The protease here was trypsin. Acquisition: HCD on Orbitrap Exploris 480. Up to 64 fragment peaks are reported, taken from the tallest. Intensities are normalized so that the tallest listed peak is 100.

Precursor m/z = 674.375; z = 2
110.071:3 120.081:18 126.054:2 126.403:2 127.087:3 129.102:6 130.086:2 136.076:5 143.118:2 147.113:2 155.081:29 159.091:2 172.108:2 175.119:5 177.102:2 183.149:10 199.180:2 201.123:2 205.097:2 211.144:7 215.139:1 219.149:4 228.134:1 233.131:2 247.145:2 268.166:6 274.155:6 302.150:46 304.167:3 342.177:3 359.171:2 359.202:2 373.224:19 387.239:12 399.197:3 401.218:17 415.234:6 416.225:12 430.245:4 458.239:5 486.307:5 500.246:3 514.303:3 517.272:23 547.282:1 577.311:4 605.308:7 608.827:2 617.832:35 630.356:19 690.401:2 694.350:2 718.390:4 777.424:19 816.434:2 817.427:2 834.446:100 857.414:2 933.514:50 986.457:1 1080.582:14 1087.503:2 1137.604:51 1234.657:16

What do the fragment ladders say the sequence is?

The neutral mass of the precursor (m/z 674.375, 2+) is 1346.735 Da.

y ladder (C-terminus first), start = water + proton (19.018):
y1 175.119: +156.101 = R
y3 359.202: +184.083 = possibly P + S
y4 416.225: +57.023 = G
y5 517.272: +101.047 = T
y6 630.356: +113.084 = L/I
y7 777.424: +147.068 = F
y8 834.446: +57.022 = G
y9 933.514: +99.068 = V
y10 1080.582: +147.068 = F
y11 1137.604: +57.022 = G
y12 1234.657: +97.053 = P
Taking the last y ion from MH+ leaves 113.09 = L/I

b series from the N-terminal end, starting value H+ (1.007):
b2 211.144: +210.137 = possibly L/I + P
b3 268.166: +57.022 = G
b4 415.234: +147.068 = F
b5 514.303: +99.069 = V
b7 718.390: +204.087 = possibly F + G

Putting the steps together: LPGFVGFLTG[184.083]R. This is not a full sequence. Leu and Ile weigh the same, so both are written L.

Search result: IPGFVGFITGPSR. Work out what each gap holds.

184.083 Da is PS, whose residues add up to 184.085.
The peptide's calculated mass is 1346.735 Da.

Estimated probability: 0.99
Peak assignments: 120.081: F immonium; 127.087: internal PG-CO; 155.081: internal PG; 175.119: y1; 177.102: internal GF-CO; 183.149: a2; 205.097: internal GF; 211.144: b2; 215.139: internal IT; 219.149: internal FV-CO; 247.145: internal FV; 268.166: b3; 302.150: internal PGF; 304.167: internal GFV; 342.177: y3-NH3; 359.202: y3; 387.239: a4; 399.197: y4-NH3; 401.218: internal PGFV; 415.234: b4; 416.225: y4; 458.239: internal PGFVG; 486.307: a5; 500.246: y5-NH3; 514.303: b5; 517.272: y5; 605.308: internal PGFVGF; 608.827: y12-H2O²⁺; 617.832: y12²⁺; 630.356: y6; 690.401: a7; 718.390: b7; 777.424: y7; 816.434: y8-H2O; 817.427: y8-NH3; 834.446: y8; 933.514: y9; 1080.582: y10; 1137.604: y11; 1234.657: y12